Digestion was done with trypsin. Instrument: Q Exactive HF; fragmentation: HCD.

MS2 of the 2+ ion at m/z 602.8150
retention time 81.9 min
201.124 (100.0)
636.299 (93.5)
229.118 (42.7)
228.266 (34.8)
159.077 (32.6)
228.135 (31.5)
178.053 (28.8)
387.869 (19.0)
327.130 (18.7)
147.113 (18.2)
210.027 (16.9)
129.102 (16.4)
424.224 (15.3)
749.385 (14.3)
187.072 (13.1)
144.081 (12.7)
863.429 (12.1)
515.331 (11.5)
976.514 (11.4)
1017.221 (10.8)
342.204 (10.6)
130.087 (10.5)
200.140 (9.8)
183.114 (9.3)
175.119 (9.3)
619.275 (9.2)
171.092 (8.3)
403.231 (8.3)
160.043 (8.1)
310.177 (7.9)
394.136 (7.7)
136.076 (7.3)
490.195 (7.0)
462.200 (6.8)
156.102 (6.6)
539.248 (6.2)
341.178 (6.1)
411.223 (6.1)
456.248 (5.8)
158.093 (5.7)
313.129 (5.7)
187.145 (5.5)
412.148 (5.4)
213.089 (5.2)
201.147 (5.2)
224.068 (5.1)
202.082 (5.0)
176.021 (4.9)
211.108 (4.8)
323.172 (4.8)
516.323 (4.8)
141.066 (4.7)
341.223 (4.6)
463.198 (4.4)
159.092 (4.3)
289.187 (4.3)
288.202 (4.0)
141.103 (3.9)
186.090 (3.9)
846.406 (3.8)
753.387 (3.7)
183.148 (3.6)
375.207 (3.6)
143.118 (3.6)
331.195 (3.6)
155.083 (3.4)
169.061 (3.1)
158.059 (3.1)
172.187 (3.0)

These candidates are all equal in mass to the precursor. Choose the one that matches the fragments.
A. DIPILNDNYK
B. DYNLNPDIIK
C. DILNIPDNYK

C = DILNIPDNYK. Matched b and y fragment ions: 6 for A, 1 for B and 11 for C.

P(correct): 0.99
Labelled peaks: y1-18 at 129.102 | y1-17 at 130.087 | Y immonium at 136.076 | y1 at 147.113 | int(LN-28) at 200.140 | a2 at 201.124 | b2-18 at 211.108 | int(PD) at 213.089 | int(LN) at 228.135 | b2 at 229.118 | y2 at 310.177 | int(PDN) at 327.130 | b3 at 342.204 | y3 at 424.224 | b4 at 456.248 | int(PDNY) at 490.195 | y4 at 539.248 | y5-17 at 619.275 | y5 at 636.299 | y6 at 749.385 | y7-17 at 846.406 | y7 at 863.429 | y8 at 976.514